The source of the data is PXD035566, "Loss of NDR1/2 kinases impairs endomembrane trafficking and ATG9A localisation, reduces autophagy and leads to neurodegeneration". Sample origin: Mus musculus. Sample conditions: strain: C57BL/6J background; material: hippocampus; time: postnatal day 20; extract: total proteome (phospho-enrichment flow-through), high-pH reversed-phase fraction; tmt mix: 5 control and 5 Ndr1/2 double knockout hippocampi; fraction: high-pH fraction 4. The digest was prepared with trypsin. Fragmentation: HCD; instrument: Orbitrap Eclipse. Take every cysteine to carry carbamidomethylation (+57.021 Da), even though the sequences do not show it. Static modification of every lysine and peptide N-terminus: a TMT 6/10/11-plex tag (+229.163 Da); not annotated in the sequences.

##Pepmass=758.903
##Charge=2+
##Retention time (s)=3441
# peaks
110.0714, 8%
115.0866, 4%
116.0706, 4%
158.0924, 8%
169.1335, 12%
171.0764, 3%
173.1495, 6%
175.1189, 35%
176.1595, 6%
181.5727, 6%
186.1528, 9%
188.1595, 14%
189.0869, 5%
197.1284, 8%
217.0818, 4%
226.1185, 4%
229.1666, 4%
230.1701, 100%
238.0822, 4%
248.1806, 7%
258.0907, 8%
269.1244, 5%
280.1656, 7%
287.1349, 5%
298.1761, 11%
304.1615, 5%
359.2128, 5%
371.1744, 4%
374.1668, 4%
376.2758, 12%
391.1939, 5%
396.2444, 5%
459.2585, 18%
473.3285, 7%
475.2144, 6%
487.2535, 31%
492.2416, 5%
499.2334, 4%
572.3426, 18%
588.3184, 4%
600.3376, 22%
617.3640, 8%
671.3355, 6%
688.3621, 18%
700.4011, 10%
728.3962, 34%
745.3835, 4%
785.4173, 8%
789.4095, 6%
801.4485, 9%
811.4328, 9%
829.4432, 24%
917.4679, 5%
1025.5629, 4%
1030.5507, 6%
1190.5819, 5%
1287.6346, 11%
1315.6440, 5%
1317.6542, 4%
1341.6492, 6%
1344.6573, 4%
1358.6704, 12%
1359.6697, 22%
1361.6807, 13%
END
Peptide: PCLQTPVTSER
How sure: 99%
Also possible: nothing close
Modified residues: only the fixed ones
Chemical formula: C61[13C]4H110N17[15N]O21S
Explained intensity: 66%
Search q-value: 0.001
Source protein: Ankyrin-2 (Ank2, Q8C8R3)
Location: 3752-3762
Species: Mus musculus
Stretches of unproven order: P6-V7
Peak labels: y1 +R 175.12, y2 +E 304.16, y3 +S 391.19, y4 +T 492.24, y6 +PV 688.36, y7 +T 789.41, y8 +Q 917.47, y9 +L 1030.55, y10 +C 1190.58, b2 +PC 487.25, b3 +L 600.34, b4 +Q 728.40, b5 +T 829.44, b7 +PV 1025.56, y1-NH3 158.09, y2-NH3 287.13, y3-NH3 374.17, y4-NH3 475.21, y6-NH3 671.34, b5-H2O 811.43, a2 459.26, a3 572.34, a4 700.40, a5 801.45, int(PV-CO) 169.13, int(TS-H2O) 171.08, int(TS) 189.09, int(PV) 197.13, int(SE) 217.08, int(TPV-H2O) 280.17, int(TPV) 298.18, cleaved tag 230.17